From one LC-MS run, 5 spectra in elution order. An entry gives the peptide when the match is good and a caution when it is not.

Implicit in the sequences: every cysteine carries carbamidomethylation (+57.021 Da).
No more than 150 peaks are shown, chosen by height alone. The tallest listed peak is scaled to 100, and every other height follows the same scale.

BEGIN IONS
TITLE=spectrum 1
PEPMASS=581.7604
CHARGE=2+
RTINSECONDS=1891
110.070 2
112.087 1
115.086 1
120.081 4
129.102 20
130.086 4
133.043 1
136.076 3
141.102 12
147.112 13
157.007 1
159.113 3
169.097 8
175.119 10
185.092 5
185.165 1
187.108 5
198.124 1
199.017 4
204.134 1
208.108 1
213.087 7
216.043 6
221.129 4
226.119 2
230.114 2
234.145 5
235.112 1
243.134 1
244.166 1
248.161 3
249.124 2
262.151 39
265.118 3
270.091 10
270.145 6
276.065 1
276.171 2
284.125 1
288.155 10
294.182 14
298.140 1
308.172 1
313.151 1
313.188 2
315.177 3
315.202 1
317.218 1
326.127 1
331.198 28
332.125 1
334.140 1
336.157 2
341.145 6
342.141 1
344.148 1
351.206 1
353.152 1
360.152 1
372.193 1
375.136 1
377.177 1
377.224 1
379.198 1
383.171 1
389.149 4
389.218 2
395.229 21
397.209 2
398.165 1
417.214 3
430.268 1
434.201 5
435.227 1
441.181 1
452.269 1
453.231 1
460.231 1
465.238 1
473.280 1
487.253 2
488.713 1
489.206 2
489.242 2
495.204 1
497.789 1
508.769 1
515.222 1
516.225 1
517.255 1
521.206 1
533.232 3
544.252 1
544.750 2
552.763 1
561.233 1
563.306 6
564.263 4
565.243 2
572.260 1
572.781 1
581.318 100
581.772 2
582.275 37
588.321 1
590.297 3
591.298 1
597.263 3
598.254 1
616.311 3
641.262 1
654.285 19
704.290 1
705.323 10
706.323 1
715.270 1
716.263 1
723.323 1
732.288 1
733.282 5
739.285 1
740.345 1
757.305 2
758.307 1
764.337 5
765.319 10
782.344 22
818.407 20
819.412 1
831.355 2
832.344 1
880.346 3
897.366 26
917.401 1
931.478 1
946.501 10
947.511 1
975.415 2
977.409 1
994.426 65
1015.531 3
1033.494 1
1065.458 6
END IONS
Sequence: no confident match
Measured neutral mass: 1161.506 Da

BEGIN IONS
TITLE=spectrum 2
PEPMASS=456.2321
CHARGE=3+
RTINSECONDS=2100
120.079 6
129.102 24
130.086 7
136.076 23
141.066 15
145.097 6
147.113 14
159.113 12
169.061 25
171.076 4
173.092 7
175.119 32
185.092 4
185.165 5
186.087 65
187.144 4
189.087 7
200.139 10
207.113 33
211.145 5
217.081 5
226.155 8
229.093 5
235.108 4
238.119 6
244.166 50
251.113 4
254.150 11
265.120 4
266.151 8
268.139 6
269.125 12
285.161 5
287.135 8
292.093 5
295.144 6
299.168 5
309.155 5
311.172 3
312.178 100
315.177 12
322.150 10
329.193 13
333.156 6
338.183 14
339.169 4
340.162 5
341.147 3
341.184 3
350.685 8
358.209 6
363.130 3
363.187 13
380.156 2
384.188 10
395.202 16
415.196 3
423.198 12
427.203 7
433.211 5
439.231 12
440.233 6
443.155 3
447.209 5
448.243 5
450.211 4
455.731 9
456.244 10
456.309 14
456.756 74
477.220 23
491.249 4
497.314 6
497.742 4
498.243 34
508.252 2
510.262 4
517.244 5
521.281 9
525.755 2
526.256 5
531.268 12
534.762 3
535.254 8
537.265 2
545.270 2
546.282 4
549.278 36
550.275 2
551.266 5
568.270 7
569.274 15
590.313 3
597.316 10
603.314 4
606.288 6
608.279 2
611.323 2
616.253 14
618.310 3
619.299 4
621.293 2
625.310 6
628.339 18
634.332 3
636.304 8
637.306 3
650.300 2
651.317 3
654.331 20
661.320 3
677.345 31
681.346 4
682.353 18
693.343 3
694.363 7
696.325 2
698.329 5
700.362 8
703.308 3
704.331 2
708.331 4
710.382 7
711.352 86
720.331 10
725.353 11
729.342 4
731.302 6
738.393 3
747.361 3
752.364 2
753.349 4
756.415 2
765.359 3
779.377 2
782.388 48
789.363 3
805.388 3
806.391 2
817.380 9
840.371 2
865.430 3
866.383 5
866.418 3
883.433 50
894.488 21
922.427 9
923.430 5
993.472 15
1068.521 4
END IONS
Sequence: no reliable match
Measured neutral mass: 1365.674 Da

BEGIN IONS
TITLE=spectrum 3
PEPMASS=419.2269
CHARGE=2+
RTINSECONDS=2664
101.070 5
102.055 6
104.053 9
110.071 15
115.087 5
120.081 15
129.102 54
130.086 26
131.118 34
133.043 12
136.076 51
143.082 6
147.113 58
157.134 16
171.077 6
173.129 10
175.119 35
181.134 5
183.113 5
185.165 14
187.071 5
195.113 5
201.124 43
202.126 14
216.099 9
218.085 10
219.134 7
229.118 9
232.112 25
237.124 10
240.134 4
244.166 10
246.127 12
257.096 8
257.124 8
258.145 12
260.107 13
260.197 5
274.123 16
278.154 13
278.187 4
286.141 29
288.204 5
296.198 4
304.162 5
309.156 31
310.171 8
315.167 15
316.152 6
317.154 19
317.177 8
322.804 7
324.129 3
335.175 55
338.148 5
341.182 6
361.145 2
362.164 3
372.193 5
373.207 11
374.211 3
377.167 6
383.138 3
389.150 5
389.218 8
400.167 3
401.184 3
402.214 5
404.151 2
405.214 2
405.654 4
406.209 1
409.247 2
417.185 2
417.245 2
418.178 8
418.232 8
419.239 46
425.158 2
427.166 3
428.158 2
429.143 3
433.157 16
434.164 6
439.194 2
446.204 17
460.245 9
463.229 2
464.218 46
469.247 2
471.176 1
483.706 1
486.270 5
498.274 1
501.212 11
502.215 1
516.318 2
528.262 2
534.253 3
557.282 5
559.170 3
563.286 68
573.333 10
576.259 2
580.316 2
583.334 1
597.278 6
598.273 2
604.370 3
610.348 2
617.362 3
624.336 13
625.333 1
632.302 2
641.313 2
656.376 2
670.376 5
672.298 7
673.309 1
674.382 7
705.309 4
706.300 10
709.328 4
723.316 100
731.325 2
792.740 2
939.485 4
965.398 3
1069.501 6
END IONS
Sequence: no reliable match
Measured neutral mass: 836.439 Da

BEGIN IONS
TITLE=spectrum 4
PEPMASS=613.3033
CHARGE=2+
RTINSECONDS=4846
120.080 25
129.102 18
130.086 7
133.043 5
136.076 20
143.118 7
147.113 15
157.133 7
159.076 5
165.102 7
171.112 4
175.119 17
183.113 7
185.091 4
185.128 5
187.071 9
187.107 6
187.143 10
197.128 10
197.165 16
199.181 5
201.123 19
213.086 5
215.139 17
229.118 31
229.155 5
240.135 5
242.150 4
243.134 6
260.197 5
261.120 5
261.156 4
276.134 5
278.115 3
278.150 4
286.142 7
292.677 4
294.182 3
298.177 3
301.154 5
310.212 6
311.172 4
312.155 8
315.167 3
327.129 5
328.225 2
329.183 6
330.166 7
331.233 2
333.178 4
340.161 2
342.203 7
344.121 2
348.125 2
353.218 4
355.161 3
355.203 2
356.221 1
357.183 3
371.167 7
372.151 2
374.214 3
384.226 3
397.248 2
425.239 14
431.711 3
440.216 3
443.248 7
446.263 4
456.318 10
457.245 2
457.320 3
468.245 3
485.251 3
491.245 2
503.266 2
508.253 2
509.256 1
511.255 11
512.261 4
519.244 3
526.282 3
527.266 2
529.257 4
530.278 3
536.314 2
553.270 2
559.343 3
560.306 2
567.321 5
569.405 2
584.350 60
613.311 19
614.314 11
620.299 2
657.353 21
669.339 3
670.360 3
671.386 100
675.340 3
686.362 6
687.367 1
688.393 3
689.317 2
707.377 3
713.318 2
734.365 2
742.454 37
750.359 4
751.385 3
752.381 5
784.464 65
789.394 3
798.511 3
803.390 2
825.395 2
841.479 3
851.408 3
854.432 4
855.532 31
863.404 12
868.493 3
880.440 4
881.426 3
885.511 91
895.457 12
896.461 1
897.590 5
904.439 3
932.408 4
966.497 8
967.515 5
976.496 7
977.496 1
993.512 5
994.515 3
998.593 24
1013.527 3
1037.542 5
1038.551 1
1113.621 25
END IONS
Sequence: no confident match
Measured neutral mass: 1224.592 Da
Some peaks fit a peptide that may have been co-isolated: IDITLSPIAQR, charge 2, m/z 613.86; its peaks: y1 175.119, b2 229.118, b3 342.203, y3 374.214, b4 443.248, y5 584.350, y6 671.386, y7 784.464, y8 885.511, y9 998.593, y10 1113.621

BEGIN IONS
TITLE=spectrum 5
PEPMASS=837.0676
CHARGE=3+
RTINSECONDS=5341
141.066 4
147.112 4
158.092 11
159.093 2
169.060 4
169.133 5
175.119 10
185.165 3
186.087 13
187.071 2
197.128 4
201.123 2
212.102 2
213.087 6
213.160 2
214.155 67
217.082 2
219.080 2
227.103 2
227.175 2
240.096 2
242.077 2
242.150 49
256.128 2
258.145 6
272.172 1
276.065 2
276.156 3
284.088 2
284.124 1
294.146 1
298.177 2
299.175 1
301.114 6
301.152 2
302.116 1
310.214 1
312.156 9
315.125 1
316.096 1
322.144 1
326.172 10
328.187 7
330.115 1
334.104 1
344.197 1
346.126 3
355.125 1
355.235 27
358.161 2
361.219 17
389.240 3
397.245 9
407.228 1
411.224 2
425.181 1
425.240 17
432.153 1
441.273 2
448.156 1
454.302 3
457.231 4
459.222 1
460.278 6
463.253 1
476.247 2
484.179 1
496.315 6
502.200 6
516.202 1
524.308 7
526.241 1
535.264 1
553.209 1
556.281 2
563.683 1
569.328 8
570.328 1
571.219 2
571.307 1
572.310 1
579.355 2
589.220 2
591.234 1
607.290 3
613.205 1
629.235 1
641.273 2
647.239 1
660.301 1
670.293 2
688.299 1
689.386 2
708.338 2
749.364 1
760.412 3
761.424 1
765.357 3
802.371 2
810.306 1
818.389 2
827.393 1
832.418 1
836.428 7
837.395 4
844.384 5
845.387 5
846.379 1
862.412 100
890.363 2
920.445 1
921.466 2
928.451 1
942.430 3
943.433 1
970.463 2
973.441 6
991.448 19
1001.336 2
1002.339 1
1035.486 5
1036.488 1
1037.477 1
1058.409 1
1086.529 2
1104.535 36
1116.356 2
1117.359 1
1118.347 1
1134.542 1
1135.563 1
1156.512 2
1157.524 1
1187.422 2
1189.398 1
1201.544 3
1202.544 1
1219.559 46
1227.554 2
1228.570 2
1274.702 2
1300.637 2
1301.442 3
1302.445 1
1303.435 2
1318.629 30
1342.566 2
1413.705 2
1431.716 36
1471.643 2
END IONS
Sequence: not identified
Measured neutral mass: 2508.181 Da

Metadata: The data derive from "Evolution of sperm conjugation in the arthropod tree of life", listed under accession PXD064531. Conditions of this sample: organism: Cuerna striata; material: spermatostyles (pooled from several males); extract: SDS-PAGE gel slice, in-gel tryptic digest; fraction: gel slice 4. Proteolysis: trypsin. What were the spectra measured on? Orbitrap Fusion Lumos.